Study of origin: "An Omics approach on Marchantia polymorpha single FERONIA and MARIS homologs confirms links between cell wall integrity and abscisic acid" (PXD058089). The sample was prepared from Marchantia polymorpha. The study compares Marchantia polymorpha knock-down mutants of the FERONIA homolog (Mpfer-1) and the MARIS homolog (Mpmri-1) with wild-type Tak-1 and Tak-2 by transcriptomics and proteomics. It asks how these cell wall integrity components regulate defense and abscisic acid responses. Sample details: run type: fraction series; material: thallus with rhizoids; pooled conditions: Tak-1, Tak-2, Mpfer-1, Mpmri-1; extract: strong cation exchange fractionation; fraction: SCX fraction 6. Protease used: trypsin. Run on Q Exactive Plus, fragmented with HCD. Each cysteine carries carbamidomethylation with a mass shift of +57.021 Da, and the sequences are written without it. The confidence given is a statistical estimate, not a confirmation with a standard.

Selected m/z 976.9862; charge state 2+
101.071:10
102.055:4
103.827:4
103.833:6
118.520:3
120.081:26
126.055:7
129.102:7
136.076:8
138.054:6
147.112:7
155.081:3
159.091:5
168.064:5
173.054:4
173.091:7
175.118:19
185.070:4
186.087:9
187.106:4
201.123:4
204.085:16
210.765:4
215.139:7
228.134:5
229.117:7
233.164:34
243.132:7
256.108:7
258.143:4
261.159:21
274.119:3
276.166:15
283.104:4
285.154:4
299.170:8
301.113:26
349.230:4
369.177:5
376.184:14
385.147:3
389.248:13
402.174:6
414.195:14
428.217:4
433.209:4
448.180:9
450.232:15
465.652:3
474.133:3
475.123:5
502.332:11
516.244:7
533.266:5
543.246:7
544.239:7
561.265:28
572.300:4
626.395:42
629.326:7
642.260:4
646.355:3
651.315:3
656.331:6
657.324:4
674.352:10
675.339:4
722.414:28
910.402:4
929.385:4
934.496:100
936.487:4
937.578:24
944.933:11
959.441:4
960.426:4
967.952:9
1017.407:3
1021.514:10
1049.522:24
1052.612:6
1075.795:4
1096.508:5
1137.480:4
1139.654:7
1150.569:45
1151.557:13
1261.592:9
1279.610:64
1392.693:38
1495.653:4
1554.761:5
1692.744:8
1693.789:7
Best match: FLDGQIETDPDGYIITR
P(correct): 99%
Not ruled out: nothing close
Mods: none
Formula: C87H133N21O30
Error: +2.6 ppm
Bonds covered: 13 of 16
Residues whose order the peaks leave open: F1-L2, P10-D11, G12-Y13
Ions assigned: 175.118 (y1); 276.166 (y2); 389.248 (y3); 502.332 (y4); 722.414 (y6); 934.496 (y8); 1049.522 (y9); 1150.569 (y10); 1279.610 (y11); 1392.693 (y12); 261.159 (b2); 376.184 (b3); 433.209 (b4); 561.265 (b5); 674.352 (b6); 1261.592 (y11-H2O); 544.239 (b5-NH3); 656.331 (b6-H2O); 657.324 (b6-NH3); 233.164 (a2); 533.266 (a5); 646.355 (a6); 173.054 (int DG); 186.087 (int GQ); 201.123 (int LD-CO); 215.139 (int IT); 229.117 (int LD); 243.132 (int IE); 299.170 (int GQI); 301.113 (int DGQ); 414.195 (int LDGQ); 101.071 (Imm-Q); 102.055 (Imm-E); 120.081 (Imm-F); 136.076 (Imm-Y)